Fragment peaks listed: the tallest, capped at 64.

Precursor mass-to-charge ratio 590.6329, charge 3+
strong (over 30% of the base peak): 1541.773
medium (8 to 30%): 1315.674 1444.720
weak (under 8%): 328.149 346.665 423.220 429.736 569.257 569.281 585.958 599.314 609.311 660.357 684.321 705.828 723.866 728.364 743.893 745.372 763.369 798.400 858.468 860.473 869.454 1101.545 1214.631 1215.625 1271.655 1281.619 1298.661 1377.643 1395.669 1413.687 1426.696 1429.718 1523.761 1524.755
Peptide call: DLPETLNELHLD[Dehydrated]HNK (prob. 0.80)
Annotated peaks: y6 = 745.372, y7 = 858.468, y7^2 = 429.736, y9 = 1101.545, y10 = 1214.631, y11 = 1315.674, y12 = 1444.720, y13 = 1541.773, y11-17 = 1298.661, y12-18 = 1426.696, y13-18 = 1523.761, y13-17 = 1524.755, internal PET = 328.149, internal PETLNE = 684.321

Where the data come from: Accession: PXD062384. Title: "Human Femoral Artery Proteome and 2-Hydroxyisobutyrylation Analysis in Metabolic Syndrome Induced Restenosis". Sample organism: Homo sapiens. The digestion used trypsin. Data were collected on timsTOF Pro. Where isotope peaks gave a fragment's charge, it was converted to its singly charged m/z.